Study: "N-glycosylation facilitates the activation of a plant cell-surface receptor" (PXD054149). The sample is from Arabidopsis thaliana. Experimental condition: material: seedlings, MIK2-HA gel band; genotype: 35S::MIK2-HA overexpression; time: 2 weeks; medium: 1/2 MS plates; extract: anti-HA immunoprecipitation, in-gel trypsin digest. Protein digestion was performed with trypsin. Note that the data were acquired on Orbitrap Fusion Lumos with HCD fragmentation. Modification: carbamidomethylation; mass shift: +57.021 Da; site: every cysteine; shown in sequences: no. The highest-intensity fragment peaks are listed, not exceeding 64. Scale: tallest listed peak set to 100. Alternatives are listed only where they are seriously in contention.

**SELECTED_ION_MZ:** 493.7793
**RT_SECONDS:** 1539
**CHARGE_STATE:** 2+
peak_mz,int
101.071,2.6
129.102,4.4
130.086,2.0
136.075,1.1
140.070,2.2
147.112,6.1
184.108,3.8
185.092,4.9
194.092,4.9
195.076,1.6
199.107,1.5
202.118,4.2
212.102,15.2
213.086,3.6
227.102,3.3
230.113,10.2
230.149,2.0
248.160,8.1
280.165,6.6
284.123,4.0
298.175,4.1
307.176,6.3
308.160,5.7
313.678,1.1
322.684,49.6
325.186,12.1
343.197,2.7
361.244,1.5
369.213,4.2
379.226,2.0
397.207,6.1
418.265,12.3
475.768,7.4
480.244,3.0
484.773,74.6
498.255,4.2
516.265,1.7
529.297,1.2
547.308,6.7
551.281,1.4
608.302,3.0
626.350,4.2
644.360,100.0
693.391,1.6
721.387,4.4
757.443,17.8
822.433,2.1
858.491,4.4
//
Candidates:
1. QTIPEGLTK 0.99
Modifications: none; Chemical formula: C43H75N11O15; Calculated mass: 985.5444 Da; Intensity explained: 87%; Bonds covered: 8 of 8; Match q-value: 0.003; Cleavage: one end was not made by the enzyme
Explained peaks: 147.112 is y1, 248.160 is y2, 361.244 is y3, 418.265 is y4, 547.308 is y5, 644.360 is y6, 322.684 is y6++, 757.443 is y7, 379.226 is y7++, 858.491 is y8, 230.113 is b2, 343.197 is b3, 129.102 is y1-H2O, 130.086 is y1-NH3, 230.149 is y2-H2O, 529.297 is y5-H2O, 626.350 is y6-H2O, 313.678 is y6-H2O++, 212.102 is b2-H2O, 213.086 is b2-NH3, 325.186 is b3-H2O, 551.281 is b5-H2O, 608.302 is b6-H2O, 721.387 is b7-H2O, 822.433 is b8-H2O, 101.071 is a1, 202.118 is a2, 484.773 is parent-H2O++, 199.107 is int. PE-CO, 227.102 is int. PE, 284.123 is int. PEG, 397.207 is int. IPEG, 498.255 is int. PEGLT